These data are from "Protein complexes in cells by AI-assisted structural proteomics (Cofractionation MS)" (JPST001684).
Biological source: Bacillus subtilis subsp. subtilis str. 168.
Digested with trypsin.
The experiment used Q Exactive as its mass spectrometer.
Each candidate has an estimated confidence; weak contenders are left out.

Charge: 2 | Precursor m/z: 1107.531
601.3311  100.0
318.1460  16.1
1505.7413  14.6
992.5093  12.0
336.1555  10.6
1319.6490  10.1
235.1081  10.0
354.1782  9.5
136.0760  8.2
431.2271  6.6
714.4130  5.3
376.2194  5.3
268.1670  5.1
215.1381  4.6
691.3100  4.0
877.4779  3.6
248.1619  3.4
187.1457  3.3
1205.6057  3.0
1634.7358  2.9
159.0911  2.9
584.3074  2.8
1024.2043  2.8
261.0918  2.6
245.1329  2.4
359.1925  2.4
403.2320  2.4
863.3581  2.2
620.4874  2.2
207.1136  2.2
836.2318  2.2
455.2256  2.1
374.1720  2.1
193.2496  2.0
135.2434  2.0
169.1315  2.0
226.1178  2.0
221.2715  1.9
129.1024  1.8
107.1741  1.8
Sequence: YATLMEWNNVDYLPQQTK, probability 99%
Mods: none | Chemical formula: C100H148N24O31S | Calculated mass: 2213.0463 Da | Share of listed intensity explained: 89% | Bonds covered: 10 of 17 | Protein's organism: Bacillus subtilis | Residues the ladder does not order: Y1-A2, L4-E6, N8-V10, P14-Q15, T17-K18
What each peak is: 129.1024 is y1-H2O; 136.0760 is immonium Y; 159.0911 is immonium W; 187.1457 is TL-CO internal; 207.1136 is a2; 215.1381 is TL internal; 226.1178 is PQ internal; 235.1081 is b2; 245.1329 is LM internal; 248.1619 is y2; 261.0918 is ME internal; 318.1460 is b3-H2O; 336.1555 is b3; 354.1782 is PQQ internal; 359.1925 is y3-NH3; 374.1720 is LME internal; 376.2194 is y3; 431.2271 is b4-H2O; 455.2256 is PQQT internal; 584.3074 is y5-NH3; 601.3311 is y5; 691.3100 is b6-H2O; 714.4130 is y6; 877.4779 is y7; 992.5093 is y8; 1319.6490 is y11; 1505.7413 is y12